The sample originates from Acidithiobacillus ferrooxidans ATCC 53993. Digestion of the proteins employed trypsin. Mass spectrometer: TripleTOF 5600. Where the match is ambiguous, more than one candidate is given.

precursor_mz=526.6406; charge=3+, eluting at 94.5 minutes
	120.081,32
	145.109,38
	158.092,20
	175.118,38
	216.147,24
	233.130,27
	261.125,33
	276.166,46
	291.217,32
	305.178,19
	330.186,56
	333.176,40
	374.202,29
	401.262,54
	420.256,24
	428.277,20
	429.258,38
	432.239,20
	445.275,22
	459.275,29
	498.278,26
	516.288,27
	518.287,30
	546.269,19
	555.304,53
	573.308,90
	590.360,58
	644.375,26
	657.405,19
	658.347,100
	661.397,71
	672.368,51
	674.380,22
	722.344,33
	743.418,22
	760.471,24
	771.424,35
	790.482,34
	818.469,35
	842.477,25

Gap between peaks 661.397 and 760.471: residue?
Gap: 99.074 | Match: valine (V) | Residue mass: 99.068

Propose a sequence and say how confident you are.
(+144.10)-GMVNK(+144.10)VPYLLR
Confidence: probable

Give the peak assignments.
y1: 175.118
y5: 661.397
y6: 760.471
b2: 333.176
b3: 432.239
b5: 818.469
b6++: 459.275
y1-NH3: 158.092
y5-NH3: 644.375
a2: 305.178
a5: 790.482
whole tag: 145.109

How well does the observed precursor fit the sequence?
The theoretical m/z is 526.6528, which gives an error of -23.2 ppm.

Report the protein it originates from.
Large ribosomal subunit protein uL30 (rpmD, B5ELZ7), residues 46 to 56.

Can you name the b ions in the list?
b2, b3, b5 and b6.

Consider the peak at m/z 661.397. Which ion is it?
m/z 661.397: y5, the last 5 residues (PYLLR), charge 1+.